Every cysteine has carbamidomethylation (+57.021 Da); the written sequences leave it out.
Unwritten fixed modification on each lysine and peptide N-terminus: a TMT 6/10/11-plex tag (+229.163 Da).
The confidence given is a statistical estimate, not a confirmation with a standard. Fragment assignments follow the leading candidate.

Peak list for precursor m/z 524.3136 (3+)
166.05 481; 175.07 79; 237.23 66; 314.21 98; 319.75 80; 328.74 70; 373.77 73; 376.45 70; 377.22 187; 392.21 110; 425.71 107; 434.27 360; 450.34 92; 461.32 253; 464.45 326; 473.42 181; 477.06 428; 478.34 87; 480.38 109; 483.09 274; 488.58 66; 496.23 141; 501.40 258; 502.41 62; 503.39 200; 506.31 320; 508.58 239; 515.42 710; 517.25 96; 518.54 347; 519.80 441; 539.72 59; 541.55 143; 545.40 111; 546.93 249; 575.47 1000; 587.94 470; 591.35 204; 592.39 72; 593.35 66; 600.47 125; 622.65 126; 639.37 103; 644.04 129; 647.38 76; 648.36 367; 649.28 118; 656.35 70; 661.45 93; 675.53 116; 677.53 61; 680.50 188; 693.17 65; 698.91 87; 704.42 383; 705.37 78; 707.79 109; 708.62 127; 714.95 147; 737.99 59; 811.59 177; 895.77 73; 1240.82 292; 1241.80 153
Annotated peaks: 175.07 -> y1 +R, 166.05 -> y2^2+ +R, 656.35 -> y5 +PLD, 328.74 -> y5^2+, 434.27 -> y7^2+ +PN, 377.22 -> b1 +F, 478.34 -> b2 +T, 591.35 -> b3 +I, 704.42 -> b4 +I, 1240.82 -> b9, 698.91 -> b10^2+ +R, 314.21 -> y2-NH3, 639.37 -> y5-NH3, 319.75 -> y5-H2O^2+, 392.21 -> b5-H2O^2+, 450.34 -> a2, 518.54 -> prec-H2O^3+, 592.39 -> b3 isotope, 705.37 -> b4 isotope, 1241.80 -> b9 isotope
Sequence: FTIIPNPLDRR
Match probability: 99%
Competing matches: none
Modified residues: only the fixed ones; Chemical formula: C69[13C]4H120N19[15N]O18; Calculated monoisotopic mass: 1569.9194 Da; Precursor mass error: -0.3 ppm; Cleavages seen: 7 of 10; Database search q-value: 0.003; Residues the ladder does not order: P5-N6, P7-D9

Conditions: The sample under study is from Homo sapiens. Brain capillaries lysed in DDM buffer, sonicated, reduced/alkylated, TCA-precipitated, LysC/trypsin digested, TMT 10-plex labelled, pooled, high-pH reversed-phase fractionated into 8 fractions; LC-MS2/MS3 on Orbitrap Fusion. Proteins were digested with trypsin. Fragment spectra were generated by CID and measured on Orbitrap Fusion. Low-resolution MS/MS; allow 0.5 m/z on fragment masses.